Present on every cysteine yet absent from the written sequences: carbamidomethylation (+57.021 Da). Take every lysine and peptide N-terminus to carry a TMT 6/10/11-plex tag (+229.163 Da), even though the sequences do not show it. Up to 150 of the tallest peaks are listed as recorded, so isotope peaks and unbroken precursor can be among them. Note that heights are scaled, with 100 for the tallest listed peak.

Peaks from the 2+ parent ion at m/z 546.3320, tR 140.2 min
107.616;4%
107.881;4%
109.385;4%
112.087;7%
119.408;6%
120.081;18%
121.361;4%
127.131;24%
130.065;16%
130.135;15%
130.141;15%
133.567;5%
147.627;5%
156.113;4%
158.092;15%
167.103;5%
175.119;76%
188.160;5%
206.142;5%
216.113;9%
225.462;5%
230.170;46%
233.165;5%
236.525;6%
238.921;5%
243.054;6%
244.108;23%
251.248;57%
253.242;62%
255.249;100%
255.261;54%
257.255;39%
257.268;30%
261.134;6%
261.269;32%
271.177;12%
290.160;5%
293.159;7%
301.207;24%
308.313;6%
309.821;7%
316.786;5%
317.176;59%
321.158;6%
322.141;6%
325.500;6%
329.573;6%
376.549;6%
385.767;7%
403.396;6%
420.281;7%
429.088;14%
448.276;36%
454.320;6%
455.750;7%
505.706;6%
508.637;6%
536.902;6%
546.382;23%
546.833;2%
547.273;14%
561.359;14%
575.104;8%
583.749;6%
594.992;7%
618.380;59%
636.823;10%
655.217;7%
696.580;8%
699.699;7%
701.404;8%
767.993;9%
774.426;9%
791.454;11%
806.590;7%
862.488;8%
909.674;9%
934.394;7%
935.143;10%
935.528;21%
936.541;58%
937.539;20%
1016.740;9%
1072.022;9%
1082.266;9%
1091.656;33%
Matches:
1) AFIGWLR (confidence 0.90)
Modified residues: only the fixed ones
Intensity explained: 30%
Backbone bonds with an ion: 5 of 6
Measured neutral mass: 1090.649 Da
Order not fixed by the main ion series: W5-L6
Marked peaks:
y1: 175.119
y6: 791.454
b1: 301.207
b2: 448.276
b3: 561.359
b4: 618.380
y1-NH3: 158.092
y2-NH3: 271.177
y6-NH3: 774.426
a2: 420.281
p: 1091.656
imm(R-NH3): 112.087
imm(F): 120.081
cleaved tag: 230.170
reporter ion: 127.131
reporter ion: 130.135
reporter ion: 130.141

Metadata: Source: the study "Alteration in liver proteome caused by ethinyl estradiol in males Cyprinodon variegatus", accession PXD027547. Species: Cyprinodon variegatus. The sample: run type: fraction series; material: liver; sex: male; TMT mix: 5 ethinyl estradiol 100 ng/L pools and 5 solvent control (DMSO) pools; time: 7 days exposure. The digest was prepared with trypsin. Instrument used: LTQ Orbitrap Elite.